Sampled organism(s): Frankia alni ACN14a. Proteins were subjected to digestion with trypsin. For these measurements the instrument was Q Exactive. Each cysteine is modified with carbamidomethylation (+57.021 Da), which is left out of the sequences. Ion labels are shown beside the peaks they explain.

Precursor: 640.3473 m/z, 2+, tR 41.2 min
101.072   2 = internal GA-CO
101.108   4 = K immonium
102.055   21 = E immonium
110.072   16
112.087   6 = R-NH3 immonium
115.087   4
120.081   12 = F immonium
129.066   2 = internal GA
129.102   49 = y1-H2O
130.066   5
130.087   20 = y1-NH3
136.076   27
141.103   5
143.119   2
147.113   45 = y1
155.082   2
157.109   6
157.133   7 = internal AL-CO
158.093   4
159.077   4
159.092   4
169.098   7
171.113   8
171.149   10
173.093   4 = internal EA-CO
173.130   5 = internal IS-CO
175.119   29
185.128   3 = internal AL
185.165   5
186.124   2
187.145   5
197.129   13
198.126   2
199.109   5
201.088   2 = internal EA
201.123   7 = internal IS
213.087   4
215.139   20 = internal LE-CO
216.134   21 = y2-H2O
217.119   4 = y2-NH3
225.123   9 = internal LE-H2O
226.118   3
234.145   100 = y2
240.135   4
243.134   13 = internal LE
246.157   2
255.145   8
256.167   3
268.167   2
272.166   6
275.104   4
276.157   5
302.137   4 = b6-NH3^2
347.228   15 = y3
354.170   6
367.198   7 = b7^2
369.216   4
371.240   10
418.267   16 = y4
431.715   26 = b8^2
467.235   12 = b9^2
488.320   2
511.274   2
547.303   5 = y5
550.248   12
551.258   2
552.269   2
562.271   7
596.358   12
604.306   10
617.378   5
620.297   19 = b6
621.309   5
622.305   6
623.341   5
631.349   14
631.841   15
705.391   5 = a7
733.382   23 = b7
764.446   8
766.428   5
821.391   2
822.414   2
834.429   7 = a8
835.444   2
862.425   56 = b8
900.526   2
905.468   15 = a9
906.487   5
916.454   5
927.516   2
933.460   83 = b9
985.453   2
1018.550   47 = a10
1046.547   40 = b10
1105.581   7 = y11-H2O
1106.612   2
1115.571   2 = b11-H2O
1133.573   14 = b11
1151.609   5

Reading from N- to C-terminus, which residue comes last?
K (lysine).

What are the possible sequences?
RMGFGALEAISK 0.99

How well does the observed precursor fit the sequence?
The m/z calculates to 640.3450, so the error is +3.6 ppm.

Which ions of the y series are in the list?
y1, y2, y3, y4 and y5.

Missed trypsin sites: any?
n = 1; after R1.